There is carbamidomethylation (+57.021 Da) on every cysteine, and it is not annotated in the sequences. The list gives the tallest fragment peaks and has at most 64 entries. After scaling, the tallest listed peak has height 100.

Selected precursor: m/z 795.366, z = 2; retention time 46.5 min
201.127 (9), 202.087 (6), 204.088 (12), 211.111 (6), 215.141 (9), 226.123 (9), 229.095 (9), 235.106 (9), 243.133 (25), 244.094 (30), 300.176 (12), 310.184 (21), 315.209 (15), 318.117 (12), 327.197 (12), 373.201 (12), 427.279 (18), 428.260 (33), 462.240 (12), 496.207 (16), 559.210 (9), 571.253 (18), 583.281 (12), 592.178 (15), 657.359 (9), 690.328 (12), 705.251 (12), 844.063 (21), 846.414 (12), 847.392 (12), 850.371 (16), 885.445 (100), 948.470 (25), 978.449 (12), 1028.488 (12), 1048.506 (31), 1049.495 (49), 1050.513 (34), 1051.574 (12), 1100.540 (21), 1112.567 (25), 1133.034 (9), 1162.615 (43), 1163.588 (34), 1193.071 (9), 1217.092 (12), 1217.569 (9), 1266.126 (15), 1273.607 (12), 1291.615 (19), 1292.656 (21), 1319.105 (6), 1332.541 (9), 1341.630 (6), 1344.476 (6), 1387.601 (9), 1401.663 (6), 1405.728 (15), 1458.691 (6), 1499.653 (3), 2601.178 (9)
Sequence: MADCGGLPMVDQPAK
Match probability: 90%
Chemical formula: C65H108N18O22S3; Calculated mass: 1588.7048 Da; Explained intensity: 18%; Backbone bonds with an ion: 7 of 14; Observed mass: 1588.717 Da
Fragment ions: 315.21 (y3), 318.12 (b3), 592.18 (b6), 657.36 (y6), 885.45 (y8), 1112.57 (y11), 1458.69 (y14)

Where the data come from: Species of origin: Oncorhynchus mykiss. Recorded for this sample: material: posterior intestinal mucosa; treatment: Yersinia ruckeri biotype 2 (A7959-11) bath exposure; time: 3 days post exposure; extract: FASP tryptic digest. The digestion used trypsin. Mass spectrometer: TripleTOF 5600.